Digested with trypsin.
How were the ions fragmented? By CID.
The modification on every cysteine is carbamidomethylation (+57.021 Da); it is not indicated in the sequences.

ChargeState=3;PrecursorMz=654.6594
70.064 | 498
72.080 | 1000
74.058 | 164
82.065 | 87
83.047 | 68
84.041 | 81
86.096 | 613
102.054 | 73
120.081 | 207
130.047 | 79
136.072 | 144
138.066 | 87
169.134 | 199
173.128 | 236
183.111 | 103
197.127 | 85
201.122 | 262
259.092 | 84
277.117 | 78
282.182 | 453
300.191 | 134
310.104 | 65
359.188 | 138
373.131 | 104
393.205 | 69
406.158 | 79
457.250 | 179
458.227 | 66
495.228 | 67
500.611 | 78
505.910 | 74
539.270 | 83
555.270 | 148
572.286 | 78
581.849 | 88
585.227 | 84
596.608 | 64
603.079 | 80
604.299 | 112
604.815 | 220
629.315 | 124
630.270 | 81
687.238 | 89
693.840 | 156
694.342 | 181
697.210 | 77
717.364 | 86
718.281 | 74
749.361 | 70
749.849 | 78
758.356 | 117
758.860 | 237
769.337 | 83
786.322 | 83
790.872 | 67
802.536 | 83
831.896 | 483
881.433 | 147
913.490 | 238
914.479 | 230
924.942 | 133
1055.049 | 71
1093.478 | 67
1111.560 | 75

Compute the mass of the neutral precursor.
Using (m/z − 1.00728) × 3, the mass is 1960.956 Da.

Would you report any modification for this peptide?
The answer is no.

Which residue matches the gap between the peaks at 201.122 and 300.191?
A difference of 99.069 is observed; it matches valine (V), residue mass 99.068.

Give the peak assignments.
immonium P: 70.064
immonium V: 72.080
immonium L/I: 86.096
immonium E: 102.054
immonium F: 120.081
int PV-28: 169.134
a2: 173.128
b2-18: 183.111
int PV: 197.127
b2: 201.122
int EE: 259.092
int FE: 277.117
b3-18: 282.182
b3: 300.191
y5(2+): 359.188
int FEE: 406.158
y7(2+): 457.250
y9(2+): 572.286
y10(2+): 629.315
y11(2+): 693.840
y11(2+) 13C: 694.342
y5: 717.364
y12-18(2+): 749.361
y12-17(2+): 749.849
y12(2+): 758.356
y13(2+): 831.896
y14(2+): 881.433
y7: 913.490
y15(2+): 924.942

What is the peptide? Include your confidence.
LSVFEENTEPVIEHYR
Conf.: 99%

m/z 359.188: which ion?
The peak at m/z 359.188 is assigned to y5(2+), which represents the last 5 residues (IEHYR), charge 2+.

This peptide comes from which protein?
Adenylate kinase (adk, M0ISQ8), residues 169 to 184.